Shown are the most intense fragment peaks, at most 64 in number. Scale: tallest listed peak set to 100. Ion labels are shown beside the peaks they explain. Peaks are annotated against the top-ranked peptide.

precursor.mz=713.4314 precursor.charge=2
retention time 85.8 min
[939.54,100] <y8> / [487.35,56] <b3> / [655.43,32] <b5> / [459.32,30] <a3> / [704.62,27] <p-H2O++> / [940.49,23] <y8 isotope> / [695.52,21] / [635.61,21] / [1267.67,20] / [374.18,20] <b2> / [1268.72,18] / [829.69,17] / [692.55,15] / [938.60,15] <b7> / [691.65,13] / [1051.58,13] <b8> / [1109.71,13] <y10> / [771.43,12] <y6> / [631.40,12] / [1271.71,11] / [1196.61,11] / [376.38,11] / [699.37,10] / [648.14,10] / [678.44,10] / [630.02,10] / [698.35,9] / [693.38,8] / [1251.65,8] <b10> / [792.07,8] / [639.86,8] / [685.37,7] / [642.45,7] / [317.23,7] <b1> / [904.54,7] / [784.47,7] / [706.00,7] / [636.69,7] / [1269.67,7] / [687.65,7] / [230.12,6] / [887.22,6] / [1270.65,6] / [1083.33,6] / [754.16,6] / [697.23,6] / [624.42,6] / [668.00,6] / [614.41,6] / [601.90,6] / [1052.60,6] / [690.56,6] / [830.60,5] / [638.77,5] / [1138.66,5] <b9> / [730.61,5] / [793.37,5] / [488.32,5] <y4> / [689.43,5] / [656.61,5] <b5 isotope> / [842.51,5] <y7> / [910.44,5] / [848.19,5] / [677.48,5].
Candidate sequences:
#1 [+229.1629]-SGLPAPWISLR [0.99]
Molecular formula: C64[13C]4H109N16[15N]O16; Theoretical neutral mass: 1424.8343 Da; Precursor error: +9.8 ppm; Cleavages seen: 9 of 10; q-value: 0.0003; Neutral mass: 1424.848 Da

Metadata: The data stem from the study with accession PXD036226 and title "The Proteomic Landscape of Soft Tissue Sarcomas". Sample from Homo sapiens. Recorded for this sample: material: formalin-fixed paraffin-embedded tumour tissue; clinical group: soft tissue sarcoma; mixed: 10 sarcoma patient samples plus pooled reference; fraction: high-pH fraction 04. Digestion: trypsin. Which instrument and fragmentation? Orbitrap Fusion Lumos and CID. Expect fragment mass errors of up to 0.5 m/z.